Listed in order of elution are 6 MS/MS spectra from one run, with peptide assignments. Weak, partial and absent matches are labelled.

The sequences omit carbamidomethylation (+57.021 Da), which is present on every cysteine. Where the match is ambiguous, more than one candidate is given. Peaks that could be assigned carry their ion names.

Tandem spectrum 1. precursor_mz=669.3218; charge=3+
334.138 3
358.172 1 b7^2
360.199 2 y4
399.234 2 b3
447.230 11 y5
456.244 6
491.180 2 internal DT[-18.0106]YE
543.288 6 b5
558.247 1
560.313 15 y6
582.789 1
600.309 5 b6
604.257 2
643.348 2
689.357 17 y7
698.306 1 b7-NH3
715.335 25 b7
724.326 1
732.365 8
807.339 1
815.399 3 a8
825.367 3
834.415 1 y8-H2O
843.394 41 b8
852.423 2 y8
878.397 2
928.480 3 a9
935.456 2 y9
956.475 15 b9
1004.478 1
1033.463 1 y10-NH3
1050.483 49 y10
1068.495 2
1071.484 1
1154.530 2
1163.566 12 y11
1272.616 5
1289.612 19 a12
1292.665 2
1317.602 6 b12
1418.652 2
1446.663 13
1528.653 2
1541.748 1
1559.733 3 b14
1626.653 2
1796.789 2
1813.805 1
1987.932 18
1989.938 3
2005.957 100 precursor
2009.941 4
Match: RIEGSGDQIDT[-18.0106]YELSGGAR [0.65]; or RIEGSGDQID[-18.0106]TYELSGGAR [0.20]
Too few site-determining ions to place the modification firmly.

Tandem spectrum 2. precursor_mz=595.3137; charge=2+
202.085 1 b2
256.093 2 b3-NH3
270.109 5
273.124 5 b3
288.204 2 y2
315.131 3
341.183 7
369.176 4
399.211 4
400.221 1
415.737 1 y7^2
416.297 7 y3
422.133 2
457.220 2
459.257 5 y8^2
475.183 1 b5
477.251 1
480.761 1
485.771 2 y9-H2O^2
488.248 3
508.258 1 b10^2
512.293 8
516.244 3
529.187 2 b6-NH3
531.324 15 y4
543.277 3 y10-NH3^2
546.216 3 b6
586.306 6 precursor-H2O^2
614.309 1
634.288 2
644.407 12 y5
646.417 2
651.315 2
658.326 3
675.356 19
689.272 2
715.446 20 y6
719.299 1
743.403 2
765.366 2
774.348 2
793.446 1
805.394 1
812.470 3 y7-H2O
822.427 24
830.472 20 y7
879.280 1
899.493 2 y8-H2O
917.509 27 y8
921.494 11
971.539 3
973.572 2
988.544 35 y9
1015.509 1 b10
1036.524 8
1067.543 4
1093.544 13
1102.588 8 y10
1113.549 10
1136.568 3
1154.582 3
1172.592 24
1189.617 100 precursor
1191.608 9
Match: SNASDALDKIR [0.99]

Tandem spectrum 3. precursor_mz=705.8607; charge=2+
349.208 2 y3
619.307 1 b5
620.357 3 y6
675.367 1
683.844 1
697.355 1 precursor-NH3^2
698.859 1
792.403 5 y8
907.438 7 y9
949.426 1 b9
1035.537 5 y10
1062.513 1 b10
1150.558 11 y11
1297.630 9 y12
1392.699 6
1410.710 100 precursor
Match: LFDKDGDGTITTK [0.99]

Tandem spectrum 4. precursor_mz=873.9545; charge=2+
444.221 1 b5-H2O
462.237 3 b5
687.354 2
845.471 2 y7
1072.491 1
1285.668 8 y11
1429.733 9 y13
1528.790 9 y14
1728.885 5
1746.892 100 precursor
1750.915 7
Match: AFVGSPVEDNEKDLVK [0.90]

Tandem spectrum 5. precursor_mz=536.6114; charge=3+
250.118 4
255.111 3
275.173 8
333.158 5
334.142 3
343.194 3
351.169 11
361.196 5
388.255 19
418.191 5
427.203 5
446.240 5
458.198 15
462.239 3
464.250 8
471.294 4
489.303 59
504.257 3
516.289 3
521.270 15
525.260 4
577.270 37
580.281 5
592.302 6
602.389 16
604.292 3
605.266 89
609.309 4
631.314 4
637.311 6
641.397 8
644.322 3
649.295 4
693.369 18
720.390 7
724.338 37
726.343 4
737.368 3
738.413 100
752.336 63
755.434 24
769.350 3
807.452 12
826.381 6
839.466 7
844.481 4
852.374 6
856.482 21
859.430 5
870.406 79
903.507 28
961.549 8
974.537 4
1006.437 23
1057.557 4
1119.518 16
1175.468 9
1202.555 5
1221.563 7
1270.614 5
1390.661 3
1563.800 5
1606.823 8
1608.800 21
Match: no reliable match

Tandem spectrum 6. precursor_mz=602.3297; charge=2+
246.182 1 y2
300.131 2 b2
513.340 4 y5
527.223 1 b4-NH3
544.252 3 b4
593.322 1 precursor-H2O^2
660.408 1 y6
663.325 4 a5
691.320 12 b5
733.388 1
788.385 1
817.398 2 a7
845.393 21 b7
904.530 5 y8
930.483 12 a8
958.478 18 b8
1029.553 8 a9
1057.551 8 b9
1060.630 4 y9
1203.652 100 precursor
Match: [+27.9949]-DRPFFPGLVK [0.80]

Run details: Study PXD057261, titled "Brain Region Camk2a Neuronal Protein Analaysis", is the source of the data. This sample is of Mus musculus origin. Sample conditions: extract: BONCAT-labelled protein enrichment (DBCO beads). Proteins were cut into peptides with trypsin. The peptides were measured on timsTOF Pro.